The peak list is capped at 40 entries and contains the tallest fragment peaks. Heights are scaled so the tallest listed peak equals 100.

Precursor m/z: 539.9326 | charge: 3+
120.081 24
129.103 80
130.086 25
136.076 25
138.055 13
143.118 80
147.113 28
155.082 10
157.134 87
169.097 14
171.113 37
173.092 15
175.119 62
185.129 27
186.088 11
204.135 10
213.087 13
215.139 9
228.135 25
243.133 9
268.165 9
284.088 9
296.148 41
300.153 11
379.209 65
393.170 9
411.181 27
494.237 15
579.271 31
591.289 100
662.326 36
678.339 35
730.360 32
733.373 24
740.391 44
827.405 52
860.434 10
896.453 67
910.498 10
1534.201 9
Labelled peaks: y5 = 591.289; a2 = 143.118; y3 = 379.209; y1 = 175.119; y5^2 = 296.148; b2 = 171.113; y6 = 662.326; imm F = 120.081; y4 = 494.237
Proposed sequence: GIIEAGQDTAAPDFGR
ID confidence: 0.90
Modifications: none; Formula: C69H108N20O25; Precursor error: -2.1 ppm; Explained intensity: 37%; Cleavages seen: 6 of 15; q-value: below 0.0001; Source protein: prephenate dehydrogenase (Pden_1408, A1B1W5); Residues: 286-301; Organism: Paracoccus denitrificans; Order not shown by the fragments: G1-I2, I3-A10, F14-G15
Likely interfering peptide: HIC[Carbamidomethyl]PAVLPPDIEEK (3+), giving y1 = 147.113; b3 = 411.181; b5 = 579.271; b6 = 678.339; y6 = 730.360

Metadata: Taxon: Paracoccus denitrificans PD1222. The sample: strain: PD1222; material: cells; time: mid-exponential phase; extract: SDS lysate, tryptic peptides (SP3). The peptides result from digestion with trypsin. The experiment used Q Exactive as its mass spectrometer.